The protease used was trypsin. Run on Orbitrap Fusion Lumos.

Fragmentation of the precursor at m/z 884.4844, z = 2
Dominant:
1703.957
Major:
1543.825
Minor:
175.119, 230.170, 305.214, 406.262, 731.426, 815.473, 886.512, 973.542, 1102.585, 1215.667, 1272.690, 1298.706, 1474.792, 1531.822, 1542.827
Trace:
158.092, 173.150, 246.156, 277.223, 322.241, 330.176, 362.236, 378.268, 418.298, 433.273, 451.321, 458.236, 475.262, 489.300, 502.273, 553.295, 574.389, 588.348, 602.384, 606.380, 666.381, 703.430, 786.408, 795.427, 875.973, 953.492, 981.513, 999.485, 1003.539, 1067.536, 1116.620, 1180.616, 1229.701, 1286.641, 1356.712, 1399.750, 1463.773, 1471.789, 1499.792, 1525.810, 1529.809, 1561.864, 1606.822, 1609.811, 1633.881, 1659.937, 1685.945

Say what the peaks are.
175.119: y1 +R
246.156: y2 +A
475.262: y4 +QT
588.348: y5 +I
815.473: y8 +GGL
886.512: y9 +A
973.542: y10 +S
1102.585: y11 +E
1215.667: y12 +L
406.262: b1 +[+304.2071]-T
553.295: b2 +M[+15.9949]
666.381: b3 +L
795.427: b4 +E
953.492: b6 +SA
1067.536: b8 +GG
1180.616: b9 +L
158.092: y1-NH3
330.176: y3-NH3
458.236: y4-NH3
1298.706: y13-CH4SO
489.300: b2-CH4SO
602.384: b3-CH4SO
731.426: b4-CH4SO
1003.539: b8-CH4SO
1116.620: b9-CH4SO
1229.701: b10-CH4SO
378.268: a1
875.973: precursor-NH3^2
305.214: intact tag

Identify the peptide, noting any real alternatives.
[+304.2071]-TM[+15.9949]LESAGGLIQTAR (confidence 99%)